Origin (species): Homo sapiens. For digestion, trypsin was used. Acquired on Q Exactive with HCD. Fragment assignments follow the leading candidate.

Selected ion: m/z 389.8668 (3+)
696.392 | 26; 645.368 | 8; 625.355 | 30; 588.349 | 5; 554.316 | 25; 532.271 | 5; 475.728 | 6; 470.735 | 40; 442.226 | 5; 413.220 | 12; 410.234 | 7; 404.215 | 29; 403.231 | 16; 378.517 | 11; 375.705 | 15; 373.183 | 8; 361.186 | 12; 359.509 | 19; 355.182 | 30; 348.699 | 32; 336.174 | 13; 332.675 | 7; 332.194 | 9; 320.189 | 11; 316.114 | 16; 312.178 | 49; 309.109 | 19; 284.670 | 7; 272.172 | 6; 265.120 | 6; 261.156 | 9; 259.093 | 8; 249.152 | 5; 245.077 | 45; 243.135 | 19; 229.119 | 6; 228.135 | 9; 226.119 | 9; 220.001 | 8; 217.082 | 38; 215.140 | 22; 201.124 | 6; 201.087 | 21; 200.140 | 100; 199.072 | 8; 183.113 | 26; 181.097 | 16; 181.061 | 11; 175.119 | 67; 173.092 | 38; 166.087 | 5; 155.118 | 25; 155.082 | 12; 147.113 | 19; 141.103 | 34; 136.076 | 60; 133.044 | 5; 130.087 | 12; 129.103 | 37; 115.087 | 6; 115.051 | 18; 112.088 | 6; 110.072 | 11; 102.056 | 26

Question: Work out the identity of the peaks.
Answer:
  102.056 imm E
  110.072 imm H
  112.088 imm R-NH3
  175.119 y1
  200.140 a2
  228.135 b2
  312.178 y2
  316.114 int DEA
  348.699 y5^2+
  404.215 y6-H2O^2+
  413.220 y6^2+
  470.735 y7^2+
  554.316 y3
  625.355 y4
  696.392 y5

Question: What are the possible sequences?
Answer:
1. NIDEAAK(+114.04)HR (0.99)

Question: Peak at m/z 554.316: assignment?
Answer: The ion y3 accounts for m/z 554.316: the last 3 residues (KHR), charge 1+.